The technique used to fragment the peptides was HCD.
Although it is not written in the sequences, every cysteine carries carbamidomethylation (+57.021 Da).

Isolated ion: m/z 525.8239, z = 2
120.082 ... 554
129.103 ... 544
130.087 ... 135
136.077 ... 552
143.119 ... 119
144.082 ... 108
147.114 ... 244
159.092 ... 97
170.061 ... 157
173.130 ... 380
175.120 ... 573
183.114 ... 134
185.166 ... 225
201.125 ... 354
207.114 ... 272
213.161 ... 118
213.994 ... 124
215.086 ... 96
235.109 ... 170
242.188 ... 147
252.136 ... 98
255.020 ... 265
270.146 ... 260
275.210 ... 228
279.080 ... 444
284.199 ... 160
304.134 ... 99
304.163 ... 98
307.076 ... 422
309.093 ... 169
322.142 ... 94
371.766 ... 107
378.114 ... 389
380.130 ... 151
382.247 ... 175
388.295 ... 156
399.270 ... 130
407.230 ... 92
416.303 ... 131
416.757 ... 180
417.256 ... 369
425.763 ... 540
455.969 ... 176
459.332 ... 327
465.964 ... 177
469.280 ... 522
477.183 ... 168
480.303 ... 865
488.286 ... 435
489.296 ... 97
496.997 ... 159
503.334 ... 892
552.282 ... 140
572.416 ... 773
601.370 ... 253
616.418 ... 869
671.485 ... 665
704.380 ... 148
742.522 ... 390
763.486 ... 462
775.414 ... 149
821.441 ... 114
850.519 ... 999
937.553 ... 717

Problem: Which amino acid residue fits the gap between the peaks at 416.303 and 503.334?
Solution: The residue mass of serine (S) is 87.032, which matches the gap of 87.031.

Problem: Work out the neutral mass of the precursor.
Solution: By the relation M = (m/z − 1.00728) × 2, M is 1049.633 Da.

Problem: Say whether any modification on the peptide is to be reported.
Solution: None to report.

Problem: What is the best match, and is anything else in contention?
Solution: LSSFLSIRK
Match confidence: 0.99

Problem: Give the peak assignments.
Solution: F immonium at 120.082, y1-H2O at 129.103, y1-NH3 at 130.087, y1 at 147.114, a2 at 173.130, b2-H2O at 183.114, b2 at 201.125, internal SF-CO at 207.114, internal SF at 235.109, b3-H2O at 270.146, internal SSF at 322.142, y6^2 at 382.247, y3-NH3 at 399.270, y3 at 416.303, y7-H2O^2 at 416.757, y7^2 at 425.763, y8^2 at 469.280, y4 at 503.334, y5 at 616.418, y6 at 763.486, y7 at 850.519, y8 at 937.553